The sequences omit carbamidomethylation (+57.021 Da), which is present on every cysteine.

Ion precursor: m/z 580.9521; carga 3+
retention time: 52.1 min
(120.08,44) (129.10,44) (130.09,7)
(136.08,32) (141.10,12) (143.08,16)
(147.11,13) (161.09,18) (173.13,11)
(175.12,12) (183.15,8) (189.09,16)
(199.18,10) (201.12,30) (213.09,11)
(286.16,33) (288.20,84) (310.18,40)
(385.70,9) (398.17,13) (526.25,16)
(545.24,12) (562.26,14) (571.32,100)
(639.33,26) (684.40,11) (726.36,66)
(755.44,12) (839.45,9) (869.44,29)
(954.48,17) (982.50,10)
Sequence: PDGQFK[+114.0429]DISLSEYK
Reliability: 99%
Modifications: a diglycine remnant of ubiquitin on K6; Elemental formula: C77H117N19O27; Calculated monoisotopic mass: 1739.8366 Da; Explained intensity: 45%; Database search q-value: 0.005; Protein: Peroxiredoxin-1 (Prdx1, P35700); Location: 22-35; Measured neutral mass: 1739.834 Da; Cleavage: one end was not made by the enzyme; Order taken from the database: P1-D2, G3-Q4, S11-E12
Peaks accounted for: 120.08 imm. F | 129.10 y1-H2O | 130.09 y1-NH3 | 136.08 imm. Y | 147.11 y1 | 213.09 b2 | 310.18 y2 | 398.17 b4 | 526.25 y4 | 545.24 b5 | 639.33 y5 | 726.36 y6 | 839.45 y7 | 954.48 y8

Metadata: The sample was obtained from Mus musculus. Sample details: material: macrophages; treatment: vehicle (PBS); extract: K-ε-GG ubiquitin remnant peptide enrichment. The peptides result from digestion with trypsin. Acquisition: HCD on Q Exactive.